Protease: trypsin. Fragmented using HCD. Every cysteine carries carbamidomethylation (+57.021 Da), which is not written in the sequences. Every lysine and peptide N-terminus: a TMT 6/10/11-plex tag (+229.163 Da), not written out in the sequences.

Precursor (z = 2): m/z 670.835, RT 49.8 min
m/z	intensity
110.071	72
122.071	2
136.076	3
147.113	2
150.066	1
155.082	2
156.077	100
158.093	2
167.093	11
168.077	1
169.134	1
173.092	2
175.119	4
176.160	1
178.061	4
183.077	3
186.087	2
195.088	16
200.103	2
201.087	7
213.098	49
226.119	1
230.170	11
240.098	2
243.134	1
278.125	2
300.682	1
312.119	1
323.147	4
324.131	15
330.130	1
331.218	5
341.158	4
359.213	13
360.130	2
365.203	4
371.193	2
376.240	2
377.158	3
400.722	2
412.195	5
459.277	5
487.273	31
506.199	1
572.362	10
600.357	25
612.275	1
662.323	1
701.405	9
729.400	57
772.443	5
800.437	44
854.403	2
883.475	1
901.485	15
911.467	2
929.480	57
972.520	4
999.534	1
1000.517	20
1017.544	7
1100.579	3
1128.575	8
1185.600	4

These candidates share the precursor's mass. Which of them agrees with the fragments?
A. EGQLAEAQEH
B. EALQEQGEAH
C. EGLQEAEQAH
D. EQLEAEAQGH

Final answer: D, EQLEAEAQGH. The b and y ion matches total 3 for A, 4 for B, 4 for C and 15 for D.

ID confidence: 99%
Fragment annotation: 156.077 [y1+] | 213.098 [y2+] | 341.158 [y3+] | 412.195 [y4+] | 612.275 [y6+] | 854.403 [y8+] | 359.213 [b1+] | 487.273 [b2+] | 600.357 [b3+] | 729.400 [b4+] | 800.437 [b5+] | 929.480 [b6+] | 1000.517 [b7+] | 1128.575 [b8+] | 1185.600 [b9+] | 195.088 [y2-H2O+] | 323.147 [y3-H2O+] | 324.131 [y3-NH3+] | 911.467 [b6-H2O+] | 331.218 [a1+] | 459.277 [a2+] | 572.362 [a3+] | 701.405 [a4+] | 772.443 [a5+] | 901.485 [a6+] | 972.520 [a7+] | 1100.579 [a8+] | 662.323 [p-NH3++] | 158.093 [int QG-CO] | 173.092 [int EA-CO] | 183.077 [int EA-H2O] | 186.087 [int QG] | 200.103 [int AQ] | 201.087 [int EA] | 243.134 [int LE] | 312.119 [int EAE-H2O] | 330.130 [int EAE] | 371.193 [int QLE] | 110.071 [Imm-H] | 230.170 [cleaved tag]